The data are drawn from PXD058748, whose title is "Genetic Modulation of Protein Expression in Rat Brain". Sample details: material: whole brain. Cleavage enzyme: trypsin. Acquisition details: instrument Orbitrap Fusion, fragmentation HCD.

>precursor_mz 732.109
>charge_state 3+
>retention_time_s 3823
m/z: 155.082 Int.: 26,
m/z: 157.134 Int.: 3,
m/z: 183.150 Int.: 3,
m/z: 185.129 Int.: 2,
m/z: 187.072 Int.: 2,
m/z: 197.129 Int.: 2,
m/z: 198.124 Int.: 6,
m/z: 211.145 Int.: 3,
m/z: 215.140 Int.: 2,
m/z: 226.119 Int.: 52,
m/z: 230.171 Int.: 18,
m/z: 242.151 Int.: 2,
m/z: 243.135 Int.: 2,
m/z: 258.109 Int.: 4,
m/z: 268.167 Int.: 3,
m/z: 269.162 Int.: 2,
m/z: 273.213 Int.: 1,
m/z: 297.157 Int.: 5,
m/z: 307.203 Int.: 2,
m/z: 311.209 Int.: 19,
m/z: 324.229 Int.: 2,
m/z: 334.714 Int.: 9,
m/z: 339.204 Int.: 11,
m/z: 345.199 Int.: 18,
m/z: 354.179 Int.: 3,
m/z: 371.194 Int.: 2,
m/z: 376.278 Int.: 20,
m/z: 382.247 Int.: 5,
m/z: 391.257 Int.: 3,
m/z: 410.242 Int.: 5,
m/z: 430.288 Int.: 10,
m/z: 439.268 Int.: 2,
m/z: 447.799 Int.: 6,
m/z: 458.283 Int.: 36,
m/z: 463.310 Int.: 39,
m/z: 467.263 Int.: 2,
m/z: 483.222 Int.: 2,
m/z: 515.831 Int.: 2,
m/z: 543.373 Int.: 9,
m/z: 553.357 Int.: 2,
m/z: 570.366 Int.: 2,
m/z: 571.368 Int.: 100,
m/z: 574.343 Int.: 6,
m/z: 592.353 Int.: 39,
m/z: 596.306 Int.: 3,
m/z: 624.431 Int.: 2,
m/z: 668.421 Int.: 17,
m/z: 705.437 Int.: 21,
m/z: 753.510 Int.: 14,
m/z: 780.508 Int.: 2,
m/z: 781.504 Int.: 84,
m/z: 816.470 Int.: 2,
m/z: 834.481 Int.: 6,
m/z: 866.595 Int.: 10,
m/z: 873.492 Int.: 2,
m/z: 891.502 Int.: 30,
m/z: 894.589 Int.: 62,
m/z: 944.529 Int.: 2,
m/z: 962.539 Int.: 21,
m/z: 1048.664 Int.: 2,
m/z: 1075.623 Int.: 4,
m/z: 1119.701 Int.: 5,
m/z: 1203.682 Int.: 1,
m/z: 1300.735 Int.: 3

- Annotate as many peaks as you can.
  y1 +K[TMT6plex] 376.278; y2 +S 463.310; y3 +E 592.353; y4 +I 705.437; y5 +E 834.481; y6 +G 891.502; y7 +A 962.539; y8 +I 1075.623; y10 +GA 1203.682; y11 +P 1300.735; b1 +[TMT6plex]-D 345.199; b2 +L 458.283; b3 +L 571.368; b4 +P 668.421; b5 +L 781.504; b6 +L 894.589; b8 +PG 1048.664; b9 +A 1119.701; y3-H2O 574.343; y5-H2O 816.470; y6-H2O 873.492; y7-H2O 944.529; b3-H2O 553.357; a2 430.288; a3 543.373; a5 753.510; a6 866.595; internal PG 155.082; internal AI-CO 157.134; internal LP-CO 183.150; internal AI 185.129; internal GE 187.072; internal LP 211.145; internal EI-CO 215.140; internal PGA 226.119; internal GAI 242.151; internal EI 243.135; internal AGE 258.109; internal LPG 268.167; internal LLP 324.229; internal LPGA 339.204; internal IAGE 371.194; internal PGAIA 410.242; internal PGAIAG 467.263; whole tag 230.171

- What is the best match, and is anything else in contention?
  1) [TMT6plex]-DLLPLLPGAIAGEIESK[TMT6plex]	near certain, 99%

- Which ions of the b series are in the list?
  b1, b2, b3, b4, b5, b6, b8 and b9.

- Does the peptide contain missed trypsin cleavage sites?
  No missed sites.